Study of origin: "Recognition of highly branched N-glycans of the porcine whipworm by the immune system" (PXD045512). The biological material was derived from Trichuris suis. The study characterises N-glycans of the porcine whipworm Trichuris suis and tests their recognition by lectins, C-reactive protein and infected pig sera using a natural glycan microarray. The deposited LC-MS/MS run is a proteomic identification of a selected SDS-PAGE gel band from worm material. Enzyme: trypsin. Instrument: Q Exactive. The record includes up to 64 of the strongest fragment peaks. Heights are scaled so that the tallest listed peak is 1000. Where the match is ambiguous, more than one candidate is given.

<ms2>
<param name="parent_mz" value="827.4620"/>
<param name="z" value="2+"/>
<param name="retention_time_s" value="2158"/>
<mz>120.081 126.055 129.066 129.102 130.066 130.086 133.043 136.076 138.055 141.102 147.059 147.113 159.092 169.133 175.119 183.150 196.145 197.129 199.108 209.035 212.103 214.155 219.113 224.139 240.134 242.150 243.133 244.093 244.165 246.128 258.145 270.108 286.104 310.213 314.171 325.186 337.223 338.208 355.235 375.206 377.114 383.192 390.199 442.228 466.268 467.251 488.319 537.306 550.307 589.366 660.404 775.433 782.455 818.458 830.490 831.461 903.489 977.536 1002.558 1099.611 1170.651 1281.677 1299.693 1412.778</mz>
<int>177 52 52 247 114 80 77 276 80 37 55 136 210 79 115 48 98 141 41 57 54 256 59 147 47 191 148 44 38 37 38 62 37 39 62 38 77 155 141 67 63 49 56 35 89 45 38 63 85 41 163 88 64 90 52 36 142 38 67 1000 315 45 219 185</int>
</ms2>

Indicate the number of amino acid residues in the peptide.
It contains 15 residues.

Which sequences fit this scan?
QLLEAPVQDATSILR (prob. 0.99)

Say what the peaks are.
int. PV-CO 169.133, y1 175.119, int. PV 197.129, a2 214.155, b2-H2O 224.139, b2 242.150, int. LE 243.133, int. QD 244.093, int. LEA 314.171, int. PVQ 325.186, b3-H2O 337.223, b3-NH3 338.208, b3 355.235, b4-H2O 466.268, b4-NH3 467.251, y4 488.319, b5-H2O 537.306, y10^2 550.307, y5 589.366, y6 660.404, y7 775.433, parent-H2O^2 818.458, y8 903.489, y9 1002.558, y10 1099.611, y11 1170.651, y12-H2O 1281.677, y12 1299.693, y13 1412.778